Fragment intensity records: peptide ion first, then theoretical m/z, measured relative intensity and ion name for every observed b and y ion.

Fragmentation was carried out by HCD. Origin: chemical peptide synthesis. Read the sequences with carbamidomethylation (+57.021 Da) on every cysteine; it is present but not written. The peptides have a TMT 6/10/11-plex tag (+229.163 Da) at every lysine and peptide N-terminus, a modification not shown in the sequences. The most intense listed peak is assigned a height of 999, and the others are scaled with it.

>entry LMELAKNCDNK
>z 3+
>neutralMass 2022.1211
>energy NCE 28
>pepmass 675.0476
343.254, 999 (b1)
376.276, 500 (y1)
474.295, 375 (b2)
490.319, 999 (y2)
572.862, 250 (b6^2+)
603.337, 624 (b3)
605.346, 125 (y3)
618.842, 250 (y6^2+)
629.883, 125 (b7^2+)
654.361, 250 (y7^2+)
710.903, 375 (y8^2+)
716.421, 375 (b4)
765.376, 250 (y4)
767.412, 749 (b9^2+)
775.424, 250 (y9^2+)
787.459, 250 (b5)
824.434, 125 (b10^2+)
840.944, 749 (y10^2+)
879.419, 375 (y5)
$$$$

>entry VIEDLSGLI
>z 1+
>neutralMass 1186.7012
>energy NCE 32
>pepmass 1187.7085
329.239, 410 (b1)
442.323, 260 (b2)
571.365, 240 (b3)
686.392, 999 (b4)
799.476, 320 (b5)
886.508, 250 (b6)
943.530, 310 (b7)
1056.614, 240 (b8)
$$$$

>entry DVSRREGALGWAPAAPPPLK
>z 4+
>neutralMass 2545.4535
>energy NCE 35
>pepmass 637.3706
293.710, 340 (y3^2+)
342.236, 999 (y4^2+)
345.197, 50 (b1)
376.276, 280 (y1)
390.763, 679 (y5^2+)
422.254, 20 (b5^2+)
486.267, 50 (b11^3+)
486.775, 10 (b6^2+)
489.360, 150 (y2)
509.946, 230 (b12^3+)
542.297, 150 (b13^3+)
565.976, 340 (b14^3+)
586.413, 759 (y3)
589.655, 190 (b15^3+)
607.346, 20 (b9^2+)
622.006, 30 (b16^3+)
635.857, 60 (b10^2+)
683.465, 639 (y4)
728.897, 140 (b11^2+)
764.415, 380 (b12^2+)
780.518, 220 (y5)
812.941, 80 (b13^2+)
848.460, 380 (b14^2+)
851.555, 10 (y6)
883.979, 450 (b15^2+)
932.505, 10 (b16^2+)
$$$$

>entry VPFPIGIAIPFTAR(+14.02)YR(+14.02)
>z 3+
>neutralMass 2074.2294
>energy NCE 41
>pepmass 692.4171
189.135, 260 (y1)
329.239, 999 (b1)
352.198, 70 (y2)
426.291, 80 (b2)
469.764, 270 (y7^2+)
526.306, 40 (y8^2+)
561.825, 40 (y9^2+)
573.360, 969 (b3)
593.352, 20 (y4)
646.877, 70 (y11^2+)
670.413, 20 (b4)
703.419, 20 (y12^2+)
751.946, 130 (y13^2+)
783.497, 70 (b5)
825.480, 40 (y14^2+)
840.518, 500 (b6)
874.006, 60 (y15^2+)
938.521, 280 (y7)
953.602, 70 (b7)
1024.639, 60 (b8)
1051.605, 30 (y8)
1122.642, 70 (y9)
1235.726, 20 (y10)
1292.747, 20 (y11)
$$$$

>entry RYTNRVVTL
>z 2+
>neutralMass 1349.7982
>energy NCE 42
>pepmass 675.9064
132.102, 182 (y1)
233.150, 726 (y2)
332.218, 45 (y3)
382.716, 91 (b4^2+)
386.271, 386 (b1)
460.767, 999 (b5^2+)
510.301, 182 (b6^2+)
559.835, 295 (b7^2+)
587.388, 91 (y5)
610.359, 318 (b8^2+)
650.382, 114 (b3)
701.430, 91 (y6)
764.425, 340 (b4)
802.478, 159 (y7)
965.541, 500 (y8)
$$$$

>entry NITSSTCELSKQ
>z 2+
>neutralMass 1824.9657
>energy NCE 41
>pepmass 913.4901
344.213, 999 (b1)
457.297, 400 (b2)
504.334, 170 (y2)
558.345, 220 (b3)
591.366, 290 (y3)
645.377, 130 (b4)
704.450, 190 (y4)
732.409, 140 (b5)
833.493, 150 (y5)
993.487, 210 (b7)
1094.571, 150 (y7)
1122.530, 230 (b8)
1235.614, 80 (b9)
1268.635, 100 (y9)
1369.683, 70 (y10)
$$$$

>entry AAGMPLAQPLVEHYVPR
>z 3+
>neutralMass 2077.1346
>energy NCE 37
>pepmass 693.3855
175.119, 70 (y1)
272.172, 110 (y2)
301.207, 50 (b1)
336.185, 50 (y5^2+)
371.240, 50 (y3)
372.244, 40 (b2)
429.266, 200 (b3)
450.240, 30 (y7^2+)
506.782, 30 (y8^2+)
534.303, 110 (y4)
555.309, 80 (y9^2+)
560.306, 999 (b4)
657.359, 40 (b5)
671.362, 200 (y5)
770.443, 250 (b6)
772.926, 10 (b13^2+)
800.405, 150 (y6)
841.480, 210 (b7)
899.473, 150 (y7)
952.519, 10 (b16^2+)
969.539, 120 (b8)
1012.557, 80 (y8)
1109.610, 480 (y9)
1237.669, 40 (y10)
1308.706, 40 (y11)
$$$$

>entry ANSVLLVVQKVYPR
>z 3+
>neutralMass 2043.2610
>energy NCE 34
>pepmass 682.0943
175.119, 310 (y1)
272.172, 480 (y2)
301.207, 330 (b1)
415.250, 130 (b2)
435.235, 390 (y3)
502.282, 280 (b3)
510.314, 230 (y6^2+)
534.303, 250 (y4)
559.848, 330 (y7^2+)
601.351, 559 (b4)
609.382, 300 (y8^2+)
714.435, 999 (b5)
722.466, 390 (y10^2+)
755.990, 699 (b10^2+)
772.000, 130 (y11^2+)
805.524, 609 (b11^2+)
815.516, 170 (y12^2+)
827.519, 749 (b6)
872.538, 370 (y13^2+)
887.056, 629 (b12^2+)
891.561, 180 (y5)
926.587, 310 (b7)
935.582, 170 (b13^2+)
1019.620, 260 (y6)
1118.688, 350 (y7)
1217.757, 170 (y8)
1330.841, 100 (y9)
1443.925, 100 (y10)
$$$$

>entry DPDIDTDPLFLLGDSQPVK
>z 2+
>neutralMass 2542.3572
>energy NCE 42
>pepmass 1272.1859
345.197, 999 (b1)
376.276, 519 (y1)
442.250, 20 (b2)
475.344, 50 (y2)
557.277, 519 (b3)
572.397, 470 (y3)
670.361, 60 (b4)
700.456, 10 (y4)
785.388, 160 (b5)
787.488, 60 (y5)
886.436, 20 (b6)
902.514, 10 (y6)
959.536, 30 (y7)
1001.462, 190 (b7)
1072.620, 20 (y8)
1098.515, 10 (b8)
1211.599, 20 (b9)
$$$$

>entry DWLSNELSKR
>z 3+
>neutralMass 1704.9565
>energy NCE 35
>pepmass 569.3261
175.119, 509 (y1)
266.692, 60 (y2^2+)
310.208, 70 (y3^2+)
345.197, 490 (b1)
366.750, 999 (y4^2+)
431.271, 40 (y5^2+)
531.276, 250 (b2)
531.809, 150 (y7^2+)
588.351, 180 (y8^2+)
619.409, 40 (y3)
644.361, 250 (b3)
681.391, 579 (y9^2+)
731.393, 130 (b4)
766.430, 320 (b9^2+)
845.435, 130 (b5)
861.536, 20 (y5)
974.478, 230 (b6)
1062.610, 40 (y7)
1087.562, 20 (b7)
1174.594, 20 (b8)
$$$$

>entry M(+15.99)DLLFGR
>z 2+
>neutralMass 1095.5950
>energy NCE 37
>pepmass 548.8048
175.119, 689 (y1)
232.140, 120 (y2)
377.206, 30 (b1)
379.209, 120 (y3)
492.233, 170 (b2)
492.293, 90 (y4)
605.377, 999 (y5)
718.401, 180 (b4)
720.404, 400 (y6)
865.469, 30 (b5)
922.491, 20 (b6)
$$$$

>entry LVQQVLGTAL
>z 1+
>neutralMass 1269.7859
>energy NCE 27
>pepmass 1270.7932
343.254, 110 (b1)
442.323, 230 (b2)
474.292, 10 (y5)
570.381, 250 (b3)
573.361, 10 (y6)
698.440, 500 (b4)
701.419, 20 (y7)
797.508, 999 (b5)
829.478, 40 (y8)
910.592, 979 (b6)
928.546, 10 (y9)
967.614, 360 (b7)
1068.661, 599 (b8)
1139.699, 470 (b9)
$$$$